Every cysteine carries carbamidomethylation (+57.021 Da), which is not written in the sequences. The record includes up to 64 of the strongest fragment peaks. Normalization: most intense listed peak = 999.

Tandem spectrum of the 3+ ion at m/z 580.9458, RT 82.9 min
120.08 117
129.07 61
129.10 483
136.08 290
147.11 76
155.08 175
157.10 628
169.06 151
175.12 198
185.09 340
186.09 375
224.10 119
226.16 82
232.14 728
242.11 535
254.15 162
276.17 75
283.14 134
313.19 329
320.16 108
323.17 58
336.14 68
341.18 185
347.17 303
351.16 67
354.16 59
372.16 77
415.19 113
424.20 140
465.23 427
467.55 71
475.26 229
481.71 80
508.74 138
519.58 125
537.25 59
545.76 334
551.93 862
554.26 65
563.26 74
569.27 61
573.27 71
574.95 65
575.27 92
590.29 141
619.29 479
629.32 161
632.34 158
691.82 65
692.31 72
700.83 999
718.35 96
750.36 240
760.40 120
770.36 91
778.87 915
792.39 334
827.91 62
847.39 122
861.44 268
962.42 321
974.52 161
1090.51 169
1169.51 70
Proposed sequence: SPGVYFKDEQDKN(+0.98)GR [99%]
Molecular formula: C75H113N21O27 | Explained intensity: 73% | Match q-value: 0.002
Ions assigned: 175.12 [y1 +R], 232.14 [y2 +G], 347.17 [y3 +N(+0.98)], 475.26 [y4 +K], 590.29 [y5 +D], 718.35 [y6 +Q], 847.39 [y7 +E], 424.20 [y7 2+], 962.42 [y8 +D], 481.71 [y8 2+], 1090.51 [y9 +K], 545.76 [y9 2+], 619.29 [y10 2+ +F], 700.83 [y11 2+ +Y], 750.36 [y12 2+ +V], 778.87 [y13 2+ +G], 519.58 [y13 3+], 551.93 [y14 3+ +P], 185.09 [b2 +SP], 242.11 [b3 +G], 341.18 [b4 +V], 573.27 [y5-NH3], 351.16 [y6-NH3 2+], 415.19 [y7-H2O 2+], 691.82 [y11-H2O 2+], 692.31 [y11-NH3 2+], 770.36 [y13-NH3 2+], 224.10 [b3-H2O], 323.17 [b4-H2O], 157.10 [a2], 313.19 [a4], 574.95 [precursor-H2O 3+], 575.27 [precursor-NH3 3+], 155.08 [internal-PG], 254.15 [internal-PGV], 276.17 [internal-FK], 320.16 [internal-GVY], 554.26 [internal-YFKD], 120.08 [F immonium], 136.08 [Y immonium]

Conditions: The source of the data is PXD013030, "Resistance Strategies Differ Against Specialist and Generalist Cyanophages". Sample conditions: organism: Synechococcus; treatment: cyanophage infection. The peptides come from proteins digested with trypsin. For these measurements the instrument was Q Exactive and fragmentation was done by HCD.